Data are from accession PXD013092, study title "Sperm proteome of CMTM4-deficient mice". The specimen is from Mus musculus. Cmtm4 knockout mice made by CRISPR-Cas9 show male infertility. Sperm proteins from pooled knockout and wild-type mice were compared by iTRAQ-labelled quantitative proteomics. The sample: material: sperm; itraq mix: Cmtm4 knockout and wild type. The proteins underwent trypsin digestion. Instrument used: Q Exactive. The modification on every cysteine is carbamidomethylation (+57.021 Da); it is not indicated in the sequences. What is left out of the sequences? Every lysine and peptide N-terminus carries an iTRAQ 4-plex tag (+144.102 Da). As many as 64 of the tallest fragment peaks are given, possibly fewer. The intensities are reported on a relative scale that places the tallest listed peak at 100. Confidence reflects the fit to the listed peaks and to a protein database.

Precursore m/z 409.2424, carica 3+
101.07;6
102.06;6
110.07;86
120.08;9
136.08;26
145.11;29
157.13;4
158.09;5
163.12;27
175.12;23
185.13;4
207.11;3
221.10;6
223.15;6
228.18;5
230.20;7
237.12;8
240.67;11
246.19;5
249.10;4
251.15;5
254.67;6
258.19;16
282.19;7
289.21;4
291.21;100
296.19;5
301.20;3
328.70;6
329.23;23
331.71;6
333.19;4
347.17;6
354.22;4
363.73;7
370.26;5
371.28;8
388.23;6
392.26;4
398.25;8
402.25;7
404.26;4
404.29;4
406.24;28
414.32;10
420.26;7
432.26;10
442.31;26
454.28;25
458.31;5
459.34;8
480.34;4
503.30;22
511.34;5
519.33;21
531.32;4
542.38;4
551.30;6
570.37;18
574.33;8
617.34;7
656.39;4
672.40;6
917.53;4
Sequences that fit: {"ILHTYYK": "near certain"}
PTMs: only the fixed ones
Elemental formula: C54[13C]6H92N12[15N]2O13
Monoisotopic mass: 1224.7110 Da
Error: -4.6 ppm
Intensity explained: 42%
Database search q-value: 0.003
Source protein: Eukaryotic translation initiation factor 3 subunit C (Eif3c, Q8R1B4)
Species: Mus musculus
Order not shown by the fragments: none
Labelled peaks: 291.21 y1; 110.07 imm(H); 145.11 intact tag; 136.08 imm(Y); 454.28 y2; 258.19 b1; 371.28 b2; 230.20 a1; 617.34 y3; 254.67 b3++; 296.19 b4-H2O++; 480.34 a3